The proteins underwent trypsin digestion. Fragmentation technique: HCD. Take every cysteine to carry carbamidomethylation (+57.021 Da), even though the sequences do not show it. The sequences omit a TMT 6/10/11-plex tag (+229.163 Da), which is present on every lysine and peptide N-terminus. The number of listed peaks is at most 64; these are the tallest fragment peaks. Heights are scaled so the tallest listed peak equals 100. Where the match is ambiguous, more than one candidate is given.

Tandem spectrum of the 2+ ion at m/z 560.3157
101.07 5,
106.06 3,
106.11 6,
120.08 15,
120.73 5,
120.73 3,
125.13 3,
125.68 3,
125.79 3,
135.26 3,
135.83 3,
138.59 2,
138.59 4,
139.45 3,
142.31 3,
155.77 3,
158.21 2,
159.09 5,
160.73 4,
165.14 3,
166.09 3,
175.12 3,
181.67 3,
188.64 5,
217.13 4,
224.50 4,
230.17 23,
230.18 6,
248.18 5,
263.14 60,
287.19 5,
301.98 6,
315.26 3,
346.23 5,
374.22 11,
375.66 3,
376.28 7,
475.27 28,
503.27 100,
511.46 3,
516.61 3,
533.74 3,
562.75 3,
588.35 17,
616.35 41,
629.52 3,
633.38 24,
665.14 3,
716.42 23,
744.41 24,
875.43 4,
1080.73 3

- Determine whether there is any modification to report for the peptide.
  No, none to report.

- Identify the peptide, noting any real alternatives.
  {"GSELQLPF": "very high"}

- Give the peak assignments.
  166.09: y1 | 263.14: y2 | 287.19: b1 | 374.22: b2 | 503.27: b3 | 616.35: b4 | 744.41: b5 | 346.23: a2 | 475.27: a3 | 588.35: a4 | 716.42: a5 | 101.07: imm Q | 120.08: imm F | 230.17: whole tag

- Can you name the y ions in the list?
  y1 and y2.

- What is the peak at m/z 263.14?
  m/z 263.14, ion y2, the last 2 residues (PF), charge 1+.